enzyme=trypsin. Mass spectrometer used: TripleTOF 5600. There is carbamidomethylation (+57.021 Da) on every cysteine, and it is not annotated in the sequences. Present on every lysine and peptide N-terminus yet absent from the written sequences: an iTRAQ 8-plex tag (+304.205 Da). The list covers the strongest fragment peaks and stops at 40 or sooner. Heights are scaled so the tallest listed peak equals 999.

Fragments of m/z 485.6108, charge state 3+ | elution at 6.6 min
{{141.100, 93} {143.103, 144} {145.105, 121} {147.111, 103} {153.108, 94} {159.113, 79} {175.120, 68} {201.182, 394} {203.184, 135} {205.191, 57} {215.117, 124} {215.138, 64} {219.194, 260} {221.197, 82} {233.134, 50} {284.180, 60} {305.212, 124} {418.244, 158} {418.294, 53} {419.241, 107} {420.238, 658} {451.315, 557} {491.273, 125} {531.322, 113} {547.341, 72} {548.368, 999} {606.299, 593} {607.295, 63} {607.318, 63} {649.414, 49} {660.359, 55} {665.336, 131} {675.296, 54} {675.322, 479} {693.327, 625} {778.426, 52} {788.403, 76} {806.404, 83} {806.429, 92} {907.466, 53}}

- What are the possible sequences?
  DADSITPK
Confidence: strong, 95%

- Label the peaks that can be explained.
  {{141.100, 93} [?] {143.103, 144} [?] {145.105, 121} [?] {147.111, 103} [?] {153.108, 94} [?] {159.113, 79} [?] {175.120, 68} [?] {201.182, 394} [?] {203.184, 135} [?] {205.191, 57} [?] {215.117, 124} [?] {215.138, 64} [int IT] {219.194, 260} [?] {221.197, 82} [?] {233.134, 50} [?] {284.180, 60} [?] {305.212, 124} [tag ion] {418.244, 158} [?] {418.294, 53} [?] {419.241, 107} [?] {420.238, 658} [b1] {451.315, 557} [y1] {491.273, 125} [b2] {531.322, 113} [?] {547.341, 72} [?] {548.368, 999} [y2] {606.299, 593} [b3] {607.295, 63} [?] {607.318, 63} [?] {649.414, 49} [y3] {660.359, 55} [?] {665.336, 131} [a4] {675.296, 54} [?] {675.322, 479} [b4-H2O] {693.327, 625} [b4] {778.426, 52} [?] {788.403, 76} [b5-H2O] {806.404, 83} [?] {806.429, 92} [?] {907.466, 53} [b6]}

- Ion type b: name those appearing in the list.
  b1, b2, b3, b4 and b6.